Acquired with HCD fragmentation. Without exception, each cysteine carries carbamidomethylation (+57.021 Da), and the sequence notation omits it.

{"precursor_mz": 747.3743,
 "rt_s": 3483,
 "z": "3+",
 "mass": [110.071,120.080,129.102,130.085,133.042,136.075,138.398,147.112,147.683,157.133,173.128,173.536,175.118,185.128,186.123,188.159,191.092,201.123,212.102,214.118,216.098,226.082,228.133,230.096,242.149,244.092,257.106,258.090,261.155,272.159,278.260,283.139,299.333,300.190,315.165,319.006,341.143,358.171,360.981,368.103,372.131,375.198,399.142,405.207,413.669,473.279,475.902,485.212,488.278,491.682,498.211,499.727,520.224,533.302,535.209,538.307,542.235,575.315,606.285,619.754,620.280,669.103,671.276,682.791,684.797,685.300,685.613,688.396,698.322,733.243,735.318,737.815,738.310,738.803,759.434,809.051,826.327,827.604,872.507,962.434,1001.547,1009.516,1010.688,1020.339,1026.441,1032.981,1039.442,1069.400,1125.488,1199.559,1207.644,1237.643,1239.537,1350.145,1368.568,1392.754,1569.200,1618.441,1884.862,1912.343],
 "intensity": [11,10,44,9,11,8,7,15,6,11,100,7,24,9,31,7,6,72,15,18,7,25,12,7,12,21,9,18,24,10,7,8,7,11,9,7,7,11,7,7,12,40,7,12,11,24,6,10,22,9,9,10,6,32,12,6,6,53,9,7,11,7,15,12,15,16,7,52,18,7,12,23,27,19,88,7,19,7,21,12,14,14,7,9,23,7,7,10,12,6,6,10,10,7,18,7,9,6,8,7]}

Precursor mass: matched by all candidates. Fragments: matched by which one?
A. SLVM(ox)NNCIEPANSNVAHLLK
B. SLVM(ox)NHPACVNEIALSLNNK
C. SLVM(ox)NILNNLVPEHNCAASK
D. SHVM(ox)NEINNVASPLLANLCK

B

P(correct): 0.99
Assignments:
imm(H) 110.07
y1-H2O 129.10
y1-NH3 130.09
imm(C(cam)) 133.04
y1 147.11
IA-CO internal 157.13
a2 173.13
IA internal 185.13
VN-CO internal 186.12
b2 201.12
VN internal 214.12
NE-CO internal 216.10
NE-H2O internal 226.08
LN internal 228.13
NE internal 244.09
y2 261.16
ALS internal 272.16
b3 300.19
SLN internal 315.17
y3-NH3 358.17
y3 375.20
M(ox)NH internal 399.14
y4 488.28
VM(ox)NH internal 498.21
PACVN internal 542.24
y5 575.32
b11++ 620.28
PACVNE internal 671.28
b12++ 684.80
b12++ 13C 685.30
y6 688.40
b6 698.32
y7 759.43
y8 872.51
y17-NH3++ 962.43
y9 1001.55
b9 1026.44
b10 1125.49
b11 1239.54
b12 1368.57